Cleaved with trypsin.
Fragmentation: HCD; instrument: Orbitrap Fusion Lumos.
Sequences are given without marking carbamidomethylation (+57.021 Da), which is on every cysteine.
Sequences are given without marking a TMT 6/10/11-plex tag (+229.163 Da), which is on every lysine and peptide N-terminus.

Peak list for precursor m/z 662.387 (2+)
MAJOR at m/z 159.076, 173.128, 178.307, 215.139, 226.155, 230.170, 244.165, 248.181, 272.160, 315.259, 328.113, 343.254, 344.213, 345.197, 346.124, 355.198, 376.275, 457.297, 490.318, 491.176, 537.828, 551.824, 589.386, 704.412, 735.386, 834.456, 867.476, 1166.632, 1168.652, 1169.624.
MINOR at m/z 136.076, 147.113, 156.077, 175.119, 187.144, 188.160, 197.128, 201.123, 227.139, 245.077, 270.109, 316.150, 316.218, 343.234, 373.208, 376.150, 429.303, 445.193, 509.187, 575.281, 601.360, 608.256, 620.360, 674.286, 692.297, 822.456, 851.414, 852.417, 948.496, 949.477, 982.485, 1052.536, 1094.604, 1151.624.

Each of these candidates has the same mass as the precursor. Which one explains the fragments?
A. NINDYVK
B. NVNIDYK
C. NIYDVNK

Select C (NIYDVNK). Compare the matched b and y ions: 5 for A, 3 for B and 11 for C.

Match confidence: confident
Annotated peaks:
376.275  y1 +K
490.318  y2 +N
589.386  y3 +V
704.412  y4 +D
867.476  y5 +Y
344.213  b1 +N
457.297  b2 +I
620.360  b3 +Y
735.386  b4 +D
834.456  b5 +V
948.496  b6 +N
316.218  a1
429.303  a2
136.076  Y immonium
230.170  tag ion